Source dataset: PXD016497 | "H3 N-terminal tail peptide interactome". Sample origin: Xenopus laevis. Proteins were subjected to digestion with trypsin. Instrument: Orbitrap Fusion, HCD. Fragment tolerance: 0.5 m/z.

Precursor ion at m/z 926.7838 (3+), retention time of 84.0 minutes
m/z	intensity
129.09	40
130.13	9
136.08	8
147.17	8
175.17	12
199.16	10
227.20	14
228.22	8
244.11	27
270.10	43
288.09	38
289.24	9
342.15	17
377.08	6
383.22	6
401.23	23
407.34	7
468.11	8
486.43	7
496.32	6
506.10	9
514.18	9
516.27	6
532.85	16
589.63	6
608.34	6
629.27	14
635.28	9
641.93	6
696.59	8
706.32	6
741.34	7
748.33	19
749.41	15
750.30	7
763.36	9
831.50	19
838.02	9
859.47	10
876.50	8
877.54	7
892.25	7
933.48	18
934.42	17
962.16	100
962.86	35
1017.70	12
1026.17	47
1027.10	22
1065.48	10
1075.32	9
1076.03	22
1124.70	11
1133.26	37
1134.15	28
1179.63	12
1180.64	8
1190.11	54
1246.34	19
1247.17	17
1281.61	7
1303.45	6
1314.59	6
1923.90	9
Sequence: SSILLDVKPWDDETDMGKLEECVR
Match probability: 99%
Mods: none
Formula: C119H192N30O42S2
Error: +1.6 ppm
Explained intensity: 47%
Order taken from the database: S1-I3, P9-T14, C22-V23
Fragment assignments:
- a(2), 147.17
- y(1), 175.17
- b(3)-H2O, 270.10
- b(3), 288.09
- y(3), 377.08
- b(4)-H2O, 383.22
- b(4), 401.23
- b(5)-H2O, 496.32
- y(4), 506.10
- b(5), 514.18
- y(9)²⁺, 532.85
- b(6), 629.27
- y(5), 635.28
- y(16)³⁺, 641.93
- y(6), 748.33
- y(7)-NH3, 859.47
- y(7), 876.50
- y(8), 933.48
- y(16)²⁺, 962.16
- y(17)²⁺, 1026.17
- y(18)²⁺, 1075.32
- y(19)²⁺, 1133.26
- y(10), 1179.63
- y(21)²⁺, 1246.34